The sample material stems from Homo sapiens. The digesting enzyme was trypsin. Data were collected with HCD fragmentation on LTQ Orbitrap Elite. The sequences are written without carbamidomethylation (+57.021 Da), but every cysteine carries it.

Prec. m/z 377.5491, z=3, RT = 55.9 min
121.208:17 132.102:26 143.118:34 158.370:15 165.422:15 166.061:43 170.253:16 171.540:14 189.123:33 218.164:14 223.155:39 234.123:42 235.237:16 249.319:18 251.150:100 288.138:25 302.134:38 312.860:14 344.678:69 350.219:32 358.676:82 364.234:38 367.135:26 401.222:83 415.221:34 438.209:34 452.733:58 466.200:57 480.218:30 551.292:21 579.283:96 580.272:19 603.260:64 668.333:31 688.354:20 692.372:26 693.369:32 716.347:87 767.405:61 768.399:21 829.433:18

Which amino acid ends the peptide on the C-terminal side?
That is leucine or isoleucine (L/I).

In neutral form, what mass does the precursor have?
(m/z − 1.00728) × 3 = 1129.625 Da.

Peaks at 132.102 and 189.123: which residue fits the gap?
Here the gap is 57.021, a match for glycine (G) with its residue mass of 57.021.

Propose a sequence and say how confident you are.
1. ILHVDNHIGI (prob. 99%)

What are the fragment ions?
y1: 132.102
y2: 189.123
y6: 668.333
y7: 767.405
y8^2: 452.733
b3: 364.234
b6: 692.372
b7: 829.433
b7^2: 415.221
int LHV: 350.219
int DNH: 367.135
int DNHI: 480.218

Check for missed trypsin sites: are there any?
There are none.

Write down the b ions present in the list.
b3, b6 and b7.

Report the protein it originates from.
Proteasome subunit alpha type-1 (PSMA1, P25786), residues 63 to 72.